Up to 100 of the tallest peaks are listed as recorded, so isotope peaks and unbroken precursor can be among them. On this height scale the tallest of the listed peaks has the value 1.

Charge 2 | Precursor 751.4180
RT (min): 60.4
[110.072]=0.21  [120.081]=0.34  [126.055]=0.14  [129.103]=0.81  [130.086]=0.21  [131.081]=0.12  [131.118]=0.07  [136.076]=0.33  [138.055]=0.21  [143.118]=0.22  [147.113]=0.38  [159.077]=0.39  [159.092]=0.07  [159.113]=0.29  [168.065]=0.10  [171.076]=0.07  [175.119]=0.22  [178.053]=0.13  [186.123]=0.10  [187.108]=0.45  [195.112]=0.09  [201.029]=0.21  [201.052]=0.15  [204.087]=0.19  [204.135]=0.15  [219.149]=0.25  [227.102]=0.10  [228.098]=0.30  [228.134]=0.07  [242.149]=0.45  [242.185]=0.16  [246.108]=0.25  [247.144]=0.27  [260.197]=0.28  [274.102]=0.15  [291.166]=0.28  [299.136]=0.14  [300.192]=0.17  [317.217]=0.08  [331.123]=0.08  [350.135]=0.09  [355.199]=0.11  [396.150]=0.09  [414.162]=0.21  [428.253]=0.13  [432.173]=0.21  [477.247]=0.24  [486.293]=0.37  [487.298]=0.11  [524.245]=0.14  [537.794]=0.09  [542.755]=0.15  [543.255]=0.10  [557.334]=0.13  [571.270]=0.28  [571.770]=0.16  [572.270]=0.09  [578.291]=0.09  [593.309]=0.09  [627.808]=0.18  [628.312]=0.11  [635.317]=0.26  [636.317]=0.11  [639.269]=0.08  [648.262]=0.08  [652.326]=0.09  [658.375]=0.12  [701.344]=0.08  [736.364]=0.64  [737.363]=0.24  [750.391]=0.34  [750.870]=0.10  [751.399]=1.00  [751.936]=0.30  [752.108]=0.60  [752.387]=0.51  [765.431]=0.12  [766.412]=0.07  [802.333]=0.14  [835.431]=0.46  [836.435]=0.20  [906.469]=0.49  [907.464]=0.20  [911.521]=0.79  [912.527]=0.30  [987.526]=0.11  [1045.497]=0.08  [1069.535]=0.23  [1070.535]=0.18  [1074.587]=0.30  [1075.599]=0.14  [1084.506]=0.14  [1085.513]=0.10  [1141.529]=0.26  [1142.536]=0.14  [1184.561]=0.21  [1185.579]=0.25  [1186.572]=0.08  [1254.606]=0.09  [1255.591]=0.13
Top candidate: SVLQYPEKAPEIK
Probability correct: 0.99
Next best: none close
PTMs: none
Molecular formula: C69H112N16O21
Organism: Tenebrio molitor
Neutral mass: 1500.821 Da
Labelled peaks: y1-H2O 129.103; y1-NH3 130.086; immonium Y 136.076; y1 147.113; a2 159.113; b2 187.108; y2-H2O 242.185; y2 260.197; b3 300.192; int(PEK) 355.199; b4 428.253; y4 486.293; y4 13C 487.298; y9++ 537.794; y5 557.334; y10-NH3++ 593.309; int(PEKAPE) 652.326; y11++ 658.375; y8 911.521; y8 13C 912.527; y9 1074.587; y9 13C 1075.599
Probable second peptide in the scan: TGSADYAVTGTWSGK, charge 2, m/z 750.85; its peaks: b2 159.077; y2 204.135; b3 246.108; y3 291.166; b5 432.173; y4 477.247; y5 578.291; y6 635.317; y7 736.364; y8 835.431; y9 906.469; y10 1069.535; y11 1184.561; y12 1255.591

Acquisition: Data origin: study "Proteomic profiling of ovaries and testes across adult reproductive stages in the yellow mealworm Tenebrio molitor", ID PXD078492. Sampled organism(s): Tenebrio molitor. Experimental condition: material: ovary; time: 1 days post-eclosion. Digestion protease: trypsin. Acquired on Q Exactive HF with HCD.